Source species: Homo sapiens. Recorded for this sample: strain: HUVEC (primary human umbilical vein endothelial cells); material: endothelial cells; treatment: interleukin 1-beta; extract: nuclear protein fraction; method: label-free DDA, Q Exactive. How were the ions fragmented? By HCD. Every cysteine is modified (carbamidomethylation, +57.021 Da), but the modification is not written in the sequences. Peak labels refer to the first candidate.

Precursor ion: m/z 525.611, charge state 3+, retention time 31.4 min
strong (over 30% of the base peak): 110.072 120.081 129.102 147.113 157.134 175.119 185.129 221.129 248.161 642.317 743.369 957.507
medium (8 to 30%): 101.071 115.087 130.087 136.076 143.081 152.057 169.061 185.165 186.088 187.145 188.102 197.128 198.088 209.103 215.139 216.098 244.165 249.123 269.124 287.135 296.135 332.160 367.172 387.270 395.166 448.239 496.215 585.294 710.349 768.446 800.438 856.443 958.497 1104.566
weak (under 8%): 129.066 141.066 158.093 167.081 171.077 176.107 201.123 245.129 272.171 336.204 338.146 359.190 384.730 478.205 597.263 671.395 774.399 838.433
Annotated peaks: y_1 +K at 147.113, y_2 +T at 248.161, y_4 +AE at 448.239, y_5 +H at 585.294, y_6 +G at 642.317, y_7 +T at 743.369, y_8 +I at 856.443, y_9 +T at 957.507, y_10 +F at 1104.566, b_2 +LA at 185.129, y_1-H2O at 129.102, y_1-NH3 at 130.087, y_3-H2O at 359.190, y_8-H2O at 838.433, a_2 at 157.134, int AA-CO at 115.087, int AA at 143.081, int AN-CO at 158.093, int AN at 186.088, int TI-CO at 187.145, int NT-CO at 188.102, int TI-H2O at 197.128, int NT-H2O at 198.088, int HA at 209.103, int TI at 215.139, int NT at 216.098, int TF-CO at 221.129, int TF at 249.123, int ANT-H2O at 269.124, int ANT at 287.135, int TGH at 296.135, int HAE at 338.146, int TGHA at 367.172, int GHAE at 395.166, imm(H) at 110.072, imm(F) at 120.081
Interpretation: LAANTFTITGHAETK (secure, 99%)
Molecular formula: C69H111N19O23; Explained intensity: 73%; Backbone bonds with an ion: 10 of 14